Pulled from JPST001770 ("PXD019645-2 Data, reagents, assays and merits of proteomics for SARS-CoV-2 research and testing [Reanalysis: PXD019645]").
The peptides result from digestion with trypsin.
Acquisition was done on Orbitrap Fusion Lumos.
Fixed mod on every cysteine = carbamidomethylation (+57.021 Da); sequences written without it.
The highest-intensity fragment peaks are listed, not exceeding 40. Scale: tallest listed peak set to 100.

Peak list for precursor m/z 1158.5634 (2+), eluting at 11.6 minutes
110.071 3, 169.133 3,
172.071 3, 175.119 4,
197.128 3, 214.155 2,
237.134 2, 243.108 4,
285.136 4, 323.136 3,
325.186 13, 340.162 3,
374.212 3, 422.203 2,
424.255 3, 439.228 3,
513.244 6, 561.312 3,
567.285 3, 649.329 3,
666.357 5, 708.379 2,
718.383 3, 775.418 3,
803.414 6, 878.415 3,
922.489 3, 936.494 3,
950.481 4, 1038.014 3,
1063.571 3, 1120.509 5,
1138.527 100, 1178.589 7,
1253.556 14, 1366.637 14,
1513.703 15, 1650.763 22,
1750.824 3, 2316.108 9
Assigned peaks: y1 +R = 175.119 | y4 +AGA = 374.212 | y8 = 718.383 | y9 +C = 878.415 | y11 +PY = 1138.527 | y12 +D = 1253.556 | y13 +L = 1366.637 | y14 +F = 1513.703 | y15 +H = 1650.763 | b2 +GN = 172.071 | b3 +A = 243.108 | b4 +P = 340.162 | b5 +V = 439.228 | b6 +Q = 567.285 | b7 +V = 666.357 | b8 +H = 803.414 | b9 +F = 950.481 | b10 +L = 1063.571 | b11 +D = 1178.589 | y11-H2O = 1120.509 | b4-NH3 = 323.136 | b5-NH3 = 422.203 | b7-NH3 = 649.329 | a8 = 775.418 | a9 = 922.489 | p = 2316.108 | internal PV-CO = 169.133 | internal PV = 197.128 | internal VH = 237.134 | internal HF = 285.136 | internal PVQ = 325.186 | internal PVQV = 424.255 | internal HFLD = 513.244 | internal PVQVH = 561.312 | internal PVQVHF = 708.379 | H immonium = 110.071
Ranked matches:
1. GNAPVQVHFLDPYCSASVAGAR (99%)
Modifications: only the fixed ones
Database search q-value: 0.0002
Measured neutral mass: 2315.112 Da